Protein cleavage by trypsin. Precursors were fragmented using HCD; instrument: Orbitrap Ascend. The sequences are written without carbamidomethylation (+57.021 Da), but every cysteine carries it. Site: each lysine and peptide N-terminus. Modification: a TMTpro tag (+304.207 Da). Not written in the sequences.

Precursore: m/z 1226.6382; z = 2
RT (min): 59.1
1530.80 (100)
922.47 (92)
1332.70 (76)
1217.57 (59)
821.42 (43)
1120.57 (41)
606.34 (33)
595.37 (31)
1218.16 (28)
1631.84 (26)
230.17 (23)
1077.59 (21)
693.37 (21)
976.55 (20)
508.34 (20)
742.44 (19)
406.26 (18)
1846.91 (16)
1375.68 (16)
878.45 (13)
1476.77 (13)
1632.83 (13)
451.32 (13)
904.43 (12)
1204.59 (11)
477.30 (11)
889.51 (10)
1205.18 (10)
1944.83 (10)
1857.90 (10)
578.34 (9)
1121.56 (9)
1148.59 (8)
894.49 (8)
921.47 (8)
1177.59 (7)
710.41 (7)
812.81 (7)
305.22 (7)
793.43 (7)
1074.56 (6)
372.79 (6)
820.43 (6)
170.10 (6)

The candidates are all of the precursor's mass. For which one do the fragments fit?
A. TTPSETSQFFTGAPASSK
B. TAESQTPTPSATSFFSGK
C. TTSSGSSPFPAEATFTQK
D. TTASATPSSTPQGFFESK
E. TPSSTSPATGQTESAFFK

The answer is B, TAESQTPTPSATSFFSGK.

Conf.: high, 99%
Interpreted peaks:
mz,ion
451.32,y1
508.34,y2
595.37,y3
742.44,y4
889.51,y5
976.55,y6
1077.59,y7
1332.70,y10
1530.80,y12
1631.84,y13
1846.91,y15
406.26,b1
477.30,b2
606.34,b3
693.37,b4
821.42,b5
922.47,b6
1120.57,b8
1375.68,b11
1476.77,b12
1857.90,b15
578.34,a3
1218.16,precursor-NH3^2